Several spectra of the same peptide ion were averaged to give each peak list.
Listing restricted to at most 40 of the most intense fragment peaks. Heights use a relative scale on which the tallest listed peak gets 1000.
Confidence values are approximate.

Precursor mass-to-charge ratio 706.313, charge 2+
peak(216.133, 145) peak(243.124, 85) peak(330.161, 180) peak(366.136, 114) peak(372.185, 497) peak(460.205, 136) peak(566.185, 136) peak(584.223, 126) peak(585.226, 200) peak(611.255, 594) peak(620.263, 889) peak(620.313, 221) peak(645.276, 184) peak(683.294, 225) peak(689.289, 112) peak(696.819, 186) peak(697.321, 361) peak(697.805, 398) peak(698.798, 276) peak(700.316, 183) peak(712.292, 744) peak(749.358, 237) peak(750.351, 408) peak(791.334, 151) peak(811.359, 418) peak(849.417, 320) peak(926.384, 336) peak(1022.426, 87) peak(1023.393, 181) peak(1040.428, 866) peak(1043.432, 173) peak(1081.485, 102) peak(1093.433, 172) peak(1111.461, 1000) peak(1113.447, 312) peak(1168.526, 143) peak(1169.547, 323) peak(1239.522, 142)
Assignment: TAQANDVSMMTDK
Match probability: 0.99
Modifications: none
Molecular formula: C55H94N16O23S2
Residues whose order the peaks leave open: T1-A2, S8-K13
Peak labels: 712.292 = y6, 811.359 = y7, 926.384 = y8, 1040.428 = y9, 1111.461 = y10, 1239.522 = y11, 620.263 = y11^2, 372.185 = b4, 700.316 = b7, 1023.393 = y9-NH3, 611.255 = y11-H2O^2, 584.223 = b6-NH3, 683.294 = b7-NH3

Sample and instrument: Taxon: Zea mays. Fragmentation = CID.